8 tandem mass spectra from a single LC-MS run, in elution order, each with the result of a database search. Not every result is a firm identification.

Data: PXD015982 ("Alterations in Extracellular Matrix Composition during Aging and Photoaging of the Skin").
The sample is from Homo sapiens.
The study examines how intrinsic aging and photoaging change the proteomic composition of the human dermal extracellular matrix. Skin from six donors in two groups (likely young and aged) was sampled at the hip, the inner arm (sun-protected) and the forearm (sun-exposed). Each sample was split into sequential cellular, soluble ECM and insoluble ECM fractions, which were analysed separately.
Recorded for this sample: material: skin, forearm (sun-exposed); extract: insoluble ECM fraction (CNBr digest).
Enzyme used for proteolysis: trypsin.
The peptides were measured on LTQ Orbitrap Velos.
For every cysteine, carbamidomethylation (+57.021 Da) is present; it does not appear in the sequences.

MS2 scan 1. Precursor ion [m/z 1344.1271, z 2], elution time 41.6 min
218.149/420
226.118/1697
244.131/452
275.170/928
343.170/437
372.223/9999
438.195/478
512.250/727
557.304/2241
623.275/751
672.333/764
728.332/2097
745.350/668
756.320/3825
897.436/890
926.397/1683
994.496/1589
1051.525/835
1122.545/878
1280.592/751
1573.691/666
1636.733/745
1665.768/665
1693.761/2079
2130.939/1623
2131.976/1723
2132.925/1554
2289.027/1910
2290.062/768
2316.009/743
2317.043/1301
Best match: unidentified

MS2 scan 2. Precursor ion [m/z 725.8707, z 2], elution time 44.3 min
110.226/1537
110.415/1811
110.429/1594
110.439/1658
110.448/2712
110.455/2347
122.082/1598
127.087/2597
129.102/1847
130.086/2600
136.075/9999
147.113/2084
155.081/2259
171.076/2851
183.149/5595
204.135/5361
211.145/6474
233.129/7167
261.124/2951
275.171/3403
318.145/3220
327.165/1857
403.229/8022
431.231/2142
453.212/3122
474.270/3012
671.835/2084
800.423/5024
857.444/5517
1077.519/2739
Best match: LPYGYGP[Oxidation]GGVAGAAGK - 0.70 / none of these - 0.30
Marked peaks: y1-H2O at 129.102, y1-NH3 at 130.086, imm Y at 136.075, y1 at 147.113, int. GP[Oxidation] at 171.076, a2 at 183.149, y2 at 204.135, b2 at 211.145, int. PY-CO at 233.129, int. PY at 261.124, y3 at 275.171, int. PYG at 318.145, int. P[Oxidation]GGV at 327.165, y5 at 403.229, b4 at 431.231, y6 at 474.270, y10 at 800.423, y11 at 857.444, y13 at 1077.519

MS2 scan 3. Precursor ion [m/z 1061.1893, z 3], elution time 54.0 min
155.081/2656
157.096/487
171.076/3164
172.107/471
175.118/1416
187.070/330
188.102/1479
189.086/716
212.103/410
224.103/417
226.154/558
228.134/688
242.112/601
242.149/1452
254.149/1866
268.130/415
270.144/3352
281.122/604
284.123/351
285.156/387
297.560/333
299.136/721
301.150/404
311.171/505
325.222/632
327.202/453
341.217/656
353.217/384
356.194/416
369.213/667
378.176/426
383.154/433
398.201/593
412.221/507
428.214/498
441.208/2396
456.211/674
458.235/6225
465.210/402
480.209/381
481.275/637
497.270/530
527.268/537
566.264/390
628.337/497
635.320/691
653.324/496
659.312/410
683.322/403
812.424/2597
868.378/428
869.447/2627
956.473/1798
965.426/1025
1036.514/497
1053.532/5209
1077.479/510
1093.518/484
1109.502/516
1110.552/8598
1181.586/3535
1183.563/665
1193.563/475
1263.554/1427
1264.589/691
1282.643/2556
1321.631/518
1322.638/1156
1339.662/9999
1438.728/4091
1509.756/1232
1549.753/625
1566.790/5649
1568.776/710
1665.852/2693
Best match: GPSGPP[Oxidation]GPDGNKGEPGVVGAVGTAGPSGPSGLPGER - 0.70 / none of these - 0.30
Marked peaks: b2 at 155.081, int. GV at 157.096, int. P[Oxidation]G at 171.076, y1 at 175.118, int. GE at 187.070, b3-H2O at 224.103, int. VGA at 228.134, b3 at 242.112, int. PGV at 254.149, int. GPP[Oxidation] at 268.130, b4-H2O at 281.122, int. GEP at 284.123, int. GAVG at 285.156, b4 at 299.136, int. VVGA at 327.202, int. PGVV at 353.217, b5-H2O at 378.176, int. P[Oxidation]GPD at 383.154, y8-NH3++ at 398.201, int. KGEP at 412.221, y4-NH3 at 441.208, y4 at 458.235, int. PP[Oxidation]GPD at 480.209, int. PGVVGA at 481.275, y11++ at 527.268, b7 at 566.264, y6 at 628.337, y8 at 812.424, y9 at 869.447, y10 at 956.473, b24++ at 1036.514, y11 at 1053.532, b12 at 1077.479, y12-NH3 at 1093.518, y12 at 1110.552, y13 at 1181.586, b14 at 1263.554, y14 at 1282.643, y15-H2O at 1321.631, y15-NH3 at 1322.638, y15 at 1339.662, y16 at 1438.728, y17 at 1509.756, y18-NH3 at 1549.753, y18 at 1566.790, y19 at 1665.852

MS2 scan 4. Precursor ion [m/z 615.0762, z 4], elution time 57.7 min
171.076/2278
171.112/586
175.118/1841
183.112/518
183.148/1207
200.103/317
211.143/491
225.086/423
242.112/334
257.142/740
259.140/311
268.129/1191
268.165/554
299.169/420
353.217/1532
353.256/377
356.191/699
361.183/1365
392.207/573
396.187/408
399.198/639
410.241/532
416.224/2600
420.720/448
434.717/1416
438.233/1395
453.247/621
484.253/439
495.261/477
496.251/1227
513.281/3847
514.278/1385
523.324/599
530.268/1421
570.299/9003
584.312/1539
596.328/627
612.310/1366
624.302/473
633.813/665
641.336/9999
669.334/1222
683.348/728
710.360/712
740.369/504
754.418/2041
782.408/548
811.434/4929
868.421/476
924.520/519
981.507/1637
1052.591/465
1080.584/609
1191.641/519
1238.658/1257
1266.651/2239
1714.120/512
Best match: GERGLP[Oxidation]GVAGAVGEP[Oxidation]GPLGIAGPP[Oxidation]GAR - 0.60 / none of these - 0.40
Marked peaks: int. P[Oxidation]G at 171.076, int. GL at 171.112, y1 at 175.118, int. PL-CO at 183.148, y4-NH3++ at 200.103, int. PL at 211.143, int. P[Oxidation]GA at 242.112, b5++ at 257.142, int. P[Oxidation]GP at 268.129, int. GPL at 268.165, int. VAGA at 299.169, y4-NH3 at 399.198, y4 at 416.224, int. P[Oxidation]GPLG at 438.233, b5-H2O at 495.261, b5-NH3 at 496.251, b5 at 513.281, y6 at 570.299, y13++ at 596.328, y7-NH3 at 624.302, b14++ at 633.813, y7 at 641.336, b7 at 683.348, b16-NH3++ at 710.360, y8 at 754.418, b8 at 782.408, y9 at 811.434, y10 at 924.520, b11 at 981.507, b12 at 1080.584, y13 at 1191.641, b14 at 1266.651

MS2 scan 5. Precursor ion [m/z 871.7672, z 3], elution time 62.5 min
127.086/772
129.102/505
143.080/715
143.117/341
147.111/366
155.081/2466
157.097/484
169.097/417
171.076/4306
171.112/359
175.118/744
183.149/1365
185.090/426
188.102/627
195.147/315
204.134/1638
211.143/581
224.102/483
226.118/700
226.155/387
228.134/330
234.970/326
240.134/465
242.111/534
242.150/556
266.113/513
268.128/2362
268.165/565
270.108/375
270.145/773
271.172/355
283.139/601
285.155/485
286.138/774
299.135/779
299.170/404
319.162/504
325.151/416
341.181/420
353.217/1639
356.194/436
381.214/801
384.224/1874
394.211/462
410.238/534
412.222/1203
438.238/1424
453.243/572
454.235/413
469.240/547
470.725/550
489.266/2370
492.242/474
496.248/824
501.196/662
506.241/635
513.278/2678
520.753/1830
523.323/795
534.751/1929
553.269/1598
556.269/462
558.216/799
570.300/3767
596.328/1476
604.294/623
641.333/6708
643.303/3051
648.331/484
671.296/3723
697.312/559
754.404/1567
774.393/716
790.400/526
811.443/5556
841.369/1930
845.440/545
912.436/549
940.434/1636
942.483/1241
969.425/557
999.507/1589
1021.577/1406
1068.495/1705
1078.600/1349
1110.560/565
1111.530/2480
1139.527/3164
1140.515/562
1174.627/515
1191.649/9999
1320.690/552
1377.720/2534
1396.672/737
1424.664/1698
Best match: GPSGLP[Oxidation]GSP[Oxidation]GPP[Oxidation]GPP[Oxidation]GIQGPAGLDGLDGK - 0.55 / none of these - 0.45
Marked peaks: a2 at 127.086, y1-H2O at 129.102, y1 at 147.111, b2 at 155.081, y2 at 204.134, b3-H2O at 224.102, b3 at 242.111, b4 at 299.135, y3 at 319.162, a5 at 384.224, b5-H2O at 394.211, b5 at 412.222, y5 at 489.266, y6 at 604.294, y16++ at 754.404, y8 at 774.393, y9 at 845.440, y10 at 942.483, y11 at 999.507, y12-NH3 at 1110.560

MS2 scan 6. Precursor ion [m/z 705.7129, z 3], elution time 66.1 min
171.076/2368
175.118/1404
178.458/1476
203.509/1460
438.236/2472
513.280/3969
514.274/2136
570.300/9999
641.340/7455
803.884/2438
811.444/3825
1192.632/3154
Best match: GLP[Oxidation]GVAGAVGEP[Oxidation]GPLGIAGPP[Oxidation]GAR - 0.30 / none of these - 0.70
Marked peaks: int. P[Oxidation]G at 171.076, y1 at 175.118, int. P[Oxidation]GPLG at 438.236, y5 at 513.280, y6 at 570.300, y7 at 641.340, y9 at 811.444

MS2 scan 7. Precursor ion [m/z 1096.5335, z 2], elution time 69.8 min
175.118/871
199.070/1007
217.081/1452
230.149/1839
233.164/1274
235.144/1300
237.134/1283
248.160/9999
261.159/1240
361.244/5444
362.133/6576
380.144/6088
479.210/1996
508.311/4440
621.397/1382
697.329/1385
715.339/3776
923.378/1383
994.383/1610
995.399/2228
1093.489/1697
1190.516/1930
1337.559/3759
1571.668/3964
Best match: ESYVVHTNYDEYAIFLTK - 0.99
Marked peaks: b2-H2O at 199.070, b2 at 217.081, y2-H2O at 230.149, int. IF-CO at 233.164, int. VH at 237.134, y2 at 248.160, int. IF at 261.159, y3 at 361.244, b3-H2O at 362.133, b3 at 380.144, b4 at 479.210, y4 at 508.311, y5 at 621.397, b6-H2O at 697.329, b6 at 715.339, b9 at 1093.489, b10-H2O at 1190.516, b11 at 1337.559, b13 at 1571.668

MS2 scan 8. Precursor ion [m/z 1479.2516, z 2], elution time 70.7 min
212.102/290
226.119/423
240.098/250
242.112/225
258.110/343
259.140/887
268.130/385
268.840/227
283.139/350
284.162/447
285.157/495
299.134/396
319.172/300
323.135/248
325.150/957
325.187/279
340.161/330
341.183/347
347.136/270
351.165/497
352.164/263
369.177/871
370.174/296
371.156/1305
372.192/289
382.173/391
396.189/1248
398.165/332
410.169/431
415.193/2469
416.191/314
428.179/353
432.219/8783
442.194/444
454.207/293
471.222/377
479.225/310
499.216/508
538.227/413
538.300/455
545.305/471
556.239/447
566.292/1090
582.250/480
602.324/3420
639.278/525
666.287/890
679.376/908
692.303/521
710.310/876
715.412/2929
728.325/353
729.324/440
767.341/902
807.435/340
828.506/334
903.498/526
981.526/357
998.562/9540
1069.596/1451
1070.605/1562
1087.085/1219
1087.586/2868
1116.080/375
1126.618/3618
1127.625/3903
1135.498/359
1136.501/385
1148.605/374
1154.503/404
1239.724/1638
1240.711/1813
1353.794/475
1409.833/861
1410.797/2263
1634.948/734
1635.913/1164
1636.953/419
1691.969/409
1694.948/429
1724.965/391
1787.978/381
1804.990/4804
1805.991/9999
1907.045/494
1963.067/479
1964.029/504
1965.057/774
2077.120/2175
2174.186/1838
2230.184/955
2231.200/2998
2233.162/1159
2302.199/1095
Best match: GPSGEAGTAGPP[Oxidation]GTP[Oxidation]GPQGLLGAP[Oxidation]GILGLP[Oxidation]GSR - 0.70 / none of these - 0.30
Marked peaks: int. PQ at 226.119, int. GEA-H2O at 240.098, b3 at 242.112, int. GEA at 258.110, int. GPP[Oxidation] at 268.130, int. GPQ at 283.139, int. P[Oxidation]GI at 284.162, b4 at 299.134, y3 at 319.172, int. GPP[Oxidation]G at 325.150, int. GPQG at 340.161, int. GLP[Oxidation]G at 341.183, int. PP[Oxidation]GT at 369.177, int. PSGE at 371.156, int. P[Oxidation]GPQ at 396.189, b5-H2O at 410.169, y4-NH3 at 415.193, b5 at 428.179, y4 at 432.219, int. PSGEA at 442.194, a6 at 471.222, b6 at 499.216, b7-H2O at 538.227, y5 at 545.305, b7 at 556.239, int. P[Oxidation]GPQGL at 566.292, y6 at 602.324, b8-H2O at 639.278, b9-H2O at 710.310, y7 at 715.412, b9 at 728.325, b10-H2O at 767.341, y8 at 828.506, y10-NH3 at 981.526, y10 at 998.562, y11 at 1069.596, y11 iso1 at 1070.605, y23++ at 1087.085, y23++ iso1 at 1087.586, y12 at 1126.618, y12 iso1 at 1127.625, b14-H2O at 1135.498, b14-H2O iso1 at 1136.501, y13 at 1239.724, y15 at 1409.833, y17 at 1634.948, y18 at 1691.969, y19-NH3 at 1787.978, y19 at 1804.990, y19 iso1 at 1805.991, y21 at 1963.067, y24 at 2230.184